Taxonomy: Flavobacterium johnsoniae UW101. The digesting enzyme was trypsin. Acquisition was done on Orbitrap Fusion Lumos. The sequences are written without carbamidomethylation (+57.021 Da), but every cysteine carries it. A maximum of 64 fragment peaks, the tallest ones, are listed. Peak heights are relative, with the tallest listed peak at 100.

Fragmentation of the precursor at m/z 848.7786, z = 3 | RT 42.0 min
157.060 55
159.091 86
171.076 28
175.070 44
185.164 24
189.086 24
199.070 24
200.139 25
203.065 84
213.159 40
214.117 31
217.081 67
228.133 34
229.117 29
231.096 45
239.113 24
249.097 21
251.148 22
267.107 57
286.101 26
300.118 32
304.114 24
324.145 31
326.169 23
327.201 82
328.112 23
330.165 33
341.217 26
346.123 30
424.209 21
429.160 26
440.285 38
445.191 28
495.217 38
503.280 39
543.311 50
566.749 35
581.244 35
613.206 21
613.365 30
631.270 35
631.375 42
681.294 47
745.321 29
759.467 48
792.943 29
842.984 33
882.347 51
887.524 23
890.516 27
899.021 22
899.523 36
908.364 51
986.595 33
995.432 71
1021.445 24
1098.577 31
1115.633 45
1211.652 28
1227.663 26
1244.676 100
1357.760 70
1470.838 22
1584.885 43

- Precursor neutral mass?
  Using (m/z − 1.00728) × 3, the mass is 2543.314 Da.

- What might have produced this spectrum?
  SDTDTEVLVNLIEEVQKKENIK
Chance of being right: 99%

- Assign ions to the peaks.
  175.070: a2, 203.065: b2, 286.101: b3-H2O, 304.114: b3, 327.201: int LVN, 328.112: int DTE-H2O, 330.165: int TEV, 341.217: int NLI, 346.123: int DTE, 440.285: int LVNL, 445.191: int DTEV, 503.280: y4, 613.365: y5-H2O, 631.375: y5, 759.467: y6, 792.943: y13(2+), 887.524: y7, 890.516: y15-NH3(2+), 899.021: y15(2+), 899.523: y15(2+) M+1, 986.595: y8, 1115.633: y9, 1244.676: y10, 1357.760: y11, 1470.838: y12, 1584.885: y13

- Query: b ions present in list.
  b2 and b3.

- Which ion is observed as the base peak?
  m/z 1244.676: y10, the last 10 residues (EEVQKKENIK), charge 1+.

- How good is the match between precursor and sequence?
  The mass error is -7.5 ppm, as the calculated m/z is 848.7850.

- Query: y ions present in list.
  y4, y5, y6, y7, y8, y9, y10, y11, y12, y13 and y15.